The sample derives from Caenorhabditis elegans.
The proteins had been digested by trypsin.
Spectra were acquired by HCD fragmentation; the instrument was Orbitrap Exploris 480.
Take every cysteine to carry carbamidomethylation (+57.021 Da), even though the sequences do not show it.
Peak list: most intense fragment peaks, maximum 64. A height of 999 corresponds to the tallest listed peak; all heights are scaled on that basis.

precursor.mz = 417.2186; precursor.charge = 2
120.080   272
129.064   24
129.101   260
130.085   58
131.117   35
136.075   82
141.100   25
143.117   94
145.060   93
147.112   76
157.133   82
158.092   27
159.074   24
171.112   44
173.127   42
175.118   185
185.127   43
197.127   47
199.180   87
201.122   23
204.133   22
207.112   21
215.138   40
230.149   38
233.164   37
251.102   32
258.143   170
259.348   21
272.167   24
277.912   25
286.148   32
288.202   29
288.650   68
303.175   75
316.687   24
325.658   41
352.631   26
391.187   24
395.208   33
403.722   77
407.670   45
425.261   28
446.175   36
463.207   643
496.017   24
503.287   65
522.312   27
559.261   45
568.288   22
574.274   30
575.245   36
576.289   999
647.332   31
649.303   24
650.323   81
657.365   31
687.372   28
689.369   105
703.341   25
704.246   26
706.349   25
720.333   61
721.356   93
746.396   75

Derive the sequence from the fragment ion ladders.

With m/z 417.2186 and charge 2+, the precursor has a neutral mass of 832.423 Da.

y series from the C-terminal end, starting value H2O + H+ (19.018):
y1 175.118: +156.100 = R
y2 303.175: +128.057 = Q
y3 463.207: +160.032 = C(+57.02)
y4 576.289: +113.082 = L/I
y5 689.369: +113.080 = L/I
y6 746.396: +57.027 = G
Last y ion to MH+: 87.03 = S

Take a proton (1.007) as the start and read the b series from the N-terminus:
b2 145.060: +144.053 = possibly G + S (order not shown)
b3 258.143: +113.083 = L/I

For the matched peptide, SGIICQR, the calculated mass is 832.423 Da. Telling L from I takes more than these masses.

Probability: 99%
Fragment assignments: 143.117 = int. GI-CO, 145.060 = b2, 158.092 = y1-NH3, 171.112 = int. GI, 175.118 = y1, 230.149 = a3, 258.143 = b3, 286.148 = y2-NH3, 288.650 = y4++, 303.175 = y2, 446.175 = y3-NH3, 463.207 = y3, 559.261 = y4-NH3, 576.289 = y4, 689.369 = y5, 746.396 = y6